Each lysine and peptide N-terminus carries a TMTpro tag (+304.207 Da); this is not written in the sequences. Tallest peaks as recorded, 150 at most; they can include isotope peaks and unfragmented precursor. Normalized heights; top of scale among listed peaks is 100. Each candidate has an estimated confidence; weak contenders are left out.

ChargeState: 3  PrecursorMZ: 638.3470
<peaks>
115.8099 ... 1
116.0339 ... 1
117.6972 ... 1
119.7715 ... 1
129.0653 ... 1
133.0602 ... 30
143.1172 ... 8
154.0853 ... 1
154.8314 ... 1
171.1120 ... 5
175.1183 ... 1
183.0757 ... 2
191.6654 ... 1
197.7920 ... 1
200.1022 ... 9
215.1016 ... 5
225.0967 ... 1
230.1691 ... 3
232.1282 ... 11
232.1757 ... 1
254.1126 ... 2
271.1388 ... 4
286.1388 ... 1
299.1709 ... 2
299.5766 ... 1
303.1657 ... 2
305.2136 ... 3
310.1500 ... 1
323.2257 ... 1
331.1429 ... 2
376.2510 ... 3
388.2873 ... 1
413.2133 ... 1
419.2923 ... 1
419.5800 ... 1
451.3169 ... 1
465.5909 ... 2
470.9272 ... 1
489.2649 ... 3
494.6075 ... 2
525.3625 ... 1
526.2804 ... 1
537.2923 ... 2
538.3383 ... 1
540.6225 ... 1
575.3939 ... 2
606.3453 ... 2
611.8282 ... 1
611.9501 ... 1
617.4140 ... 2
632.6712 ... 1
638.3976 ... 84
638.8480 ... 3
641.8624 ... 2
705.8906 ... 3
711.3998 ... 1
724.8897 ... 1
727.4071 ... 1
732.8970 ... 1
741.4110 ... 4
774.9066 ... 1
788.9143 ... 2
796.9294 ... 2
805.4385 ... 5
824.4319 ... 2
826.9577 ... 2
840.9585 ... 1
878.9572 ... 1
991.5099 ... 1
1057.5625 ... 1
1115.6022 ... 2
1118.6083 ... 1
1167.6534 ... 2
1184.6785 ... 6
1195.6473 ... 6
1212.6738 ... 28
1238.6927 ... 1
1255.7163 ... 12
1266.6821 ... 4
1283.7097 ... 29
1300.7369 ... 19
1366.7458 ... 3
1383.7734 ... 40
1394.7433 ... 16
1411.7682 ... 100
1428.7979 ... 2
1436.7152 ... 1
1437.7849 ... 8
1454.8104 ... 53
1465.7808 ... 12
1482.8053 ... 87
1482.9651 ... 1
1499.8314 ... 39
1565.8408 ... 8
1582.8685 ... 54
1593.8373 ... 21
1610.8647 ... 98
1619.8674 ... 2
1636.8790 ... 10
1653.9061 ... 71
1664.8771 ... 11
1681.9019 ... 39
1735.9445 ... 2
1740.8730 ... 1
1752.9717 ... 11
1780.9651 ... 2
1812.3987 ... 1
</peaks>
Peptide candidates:
  RRPGGPTGEAQAQAVN [0.90]
Chemical formula: C73[13C]7H134N26[15N]2O26
Theoretical neutral mass: 1912.0200 Da
Mass error: -0.4 ppm
Intensity explained: 72%
Bond coverage: 8 of 15
Organism: Mus musculus
Measured neutral mass: 1912.019 Da
Peptide ends: one end was not made by the enzyme
Order taken from the database: R1-R2, P3-E9
Peak annotations: 232.1282 (y2+) | 303.1657 (y3+) | 617.4140 (b2+) | 1212.6738 (b9+) | 1283.7097 (b10+) | 1411.7682 (b11+) | 1482.8053 (b12+) | 1610.8647 (b13+) | 1681.9019 (b14+) | 1780.9651 (b15+) | 116.0339 (y1-NH3+) | 215.1016 (y2-NH3+) | 286.1388 (y3-NH3+) | 413.2133 (y4-H2O+) | 1195.6473 (b9-NH3+) | 1266.6821 (b10-NH3+) | 1394.7433 (b11-NH3+) | 1465.7808 (b12-NH3+) | 732.8970 (b12-H2O++) | 1593.8373 (b13-NH3+) | 796.9294 (b13-H2O++) | 1664.8771 (b14-NH3+) | 1184.6785 (a9+) | 1255.7163 (a10+) | 1383.7734 (a11+) | 1454.8104 (a12+) | 1582.8685 (a13+) | 1653.9061 (a14+) | 1752.9717 (a15+) | 632.6712 (precursor-NH3+++) | 143.1172 (internal AV-CO) | 171.1120 (internal AV) | 200.1022 (internal AQ) | 271.1388 (internal AQA) | 299.1709 (internal QAV) | 305.2136 (whole tag)

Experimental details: The sample originates from Mus musculus. Sample details: strain: C57BL/6J; genotype: wild type; mixed in run: ages 6, 15, 24 and 30 months. Digestion: trypsin. The measurements were made on Orbitrap Fusion Lumos.